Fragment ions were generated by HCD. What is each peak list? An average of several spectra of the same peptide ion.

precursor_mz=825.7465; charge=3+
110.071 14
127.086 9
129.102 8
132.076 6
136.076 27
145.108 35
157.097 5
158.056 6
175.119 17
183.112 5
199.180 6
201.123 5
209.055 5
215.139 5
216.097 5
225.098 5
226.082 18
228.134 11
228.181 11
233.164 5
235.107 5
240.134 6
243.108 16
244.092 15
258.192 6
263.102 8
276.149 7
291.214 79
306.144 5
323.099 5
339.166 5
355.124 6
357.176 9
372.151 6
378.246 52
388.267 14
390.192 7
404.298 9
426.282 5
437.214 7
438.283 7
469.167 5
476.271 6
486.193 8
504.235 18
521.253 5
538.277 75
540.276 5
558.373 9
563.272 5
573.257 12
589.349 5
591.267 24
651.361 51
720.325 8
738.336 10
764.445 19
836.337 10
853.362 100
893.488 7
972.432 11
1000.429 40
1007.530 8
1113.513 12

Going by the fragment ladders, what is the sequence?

Taking the precursor at m/z 825.7465 with its charge of 3+, we get a neutral mass of 2474.218 Da.

The y series goes from the C-terminus, and its starting value is water plus a proton (19.018):
y1 291.214: +272.196 = K(+144.10)
y2 378.246: +87.032 = S
y? 538.277: +160.031 = a mass that would fit C + G
y? 651.361: +113.084 = L/I
y? 764.445: +113.084 = L/I
y? 893.488: +129.043 = E
y? 1007.530: +114.042 = N
Delta (MH+ - last y): 1467.69 = a gap that this step does not resolve

The b series is read from the N-terminus and starts from a proton (1.007):
b1 276.149: +275.142 = M with the terminal +144.10
b2 390.192: +114.043 = N
b3 504.235: +114.043 = N
b4 591.267: +87.032 = S
b5 738.336: +147.069 = F
b6 853.362: +115.026 = D
b7 1000.429: +147.067 = F
b8 1113.513: +113.084 = L/I

From b 1113.513, y 1007.530 and the neutral mass: 355.19 = a gap that this step does not resolve

So far the sequence reads [iTRAQ4plex]-MNNSFDFL(355.19 Da)NELL(160.031 Da)SK[iTRAQ4plex], with masses in place of the unread parts. L stands for leucine or isoleucine, which have the same mass.

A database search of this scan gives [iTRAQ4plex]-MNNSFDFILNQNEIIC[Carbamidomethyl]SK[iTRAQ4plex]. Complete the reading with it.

Gap 355.19 -> LNQ (355.186)
Gap 160.031 -> C[Carbamidomethyl] (160.031)
Whole peptide: calculated 2474.218 Da, measured 2474.218.

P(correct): 99%
Interpreted peaks: 853.362 is b6 | 291.214 is y1 | 538.277 is y3 | 378.246 is y2 | 651.361 is y4 | 1000.429 is b7 | 145.108 is intact tag | 591.267 is b4 | 764.445 is y5 | 226.082 is int NE-H2O | 504.235 is b3 | 243.108 is int NQ | 244.092 is int NE | 1113.513 is b8 | 573.257 is b4-H2O | 972.432 is a7 | 228.134 is int LN | 738.336 is b5 | 836.337 is b6-NH3 | 357.176 is int NEI | 1007.530 is y7 | 720.325 is b5-H2O | 263.102 is int FD | 486.193 is int NQNE | 390.192 is b2 | 276.149 is b1 | 893.488 is y6 | 372.151 is int QNE | 235.107 is int SF | 521.253 is y3-NH3 | 563.272 is a4 | 339.166 is int NEI-H2O | 216.097 is int NE-CO